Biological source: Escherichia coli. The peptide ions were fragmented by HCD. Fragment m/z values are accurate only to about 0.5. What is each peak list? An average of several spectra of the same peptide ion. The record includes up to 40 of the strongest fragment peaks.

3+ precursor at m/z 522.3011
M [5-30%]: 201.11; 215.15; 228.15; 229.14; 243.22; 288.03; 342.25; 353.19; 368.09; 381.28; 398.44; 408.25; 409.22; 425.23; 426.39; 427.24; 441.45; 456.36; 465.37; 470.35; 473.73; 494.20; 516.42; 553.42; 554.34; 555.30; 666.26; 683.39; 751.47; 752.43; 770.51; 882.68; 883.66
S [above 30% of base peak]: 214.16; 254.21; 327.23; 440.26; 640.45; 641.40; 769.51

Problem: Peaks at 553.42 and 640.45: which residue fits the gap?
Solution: The spacing of 87.03 matches serine (S), whose residue mass is 87.03.

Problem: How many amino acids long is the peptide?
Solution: A total of 14 residues.

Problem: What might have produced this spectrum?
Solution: VNLVEQLESL(+6)SVTK (0.99)

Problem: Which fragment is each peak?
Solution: 214.16 = b2; 327.23 = b3; 426.39 = b4; 516.42 = precursor-H2O+++; 553.42 = y5; 554.34 = y5 13C; 555.30 = b5; 640.45 = y6; 641.40 = y6 13C; 683.39 = b6; 751.47 = y7-H2O; 769.51 = y7; 770.51 = y7 13C; 882.68 = y8; 883.66 = y8 13C

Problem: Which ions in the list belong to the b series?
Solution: b2, b3, b4, b5 and b6.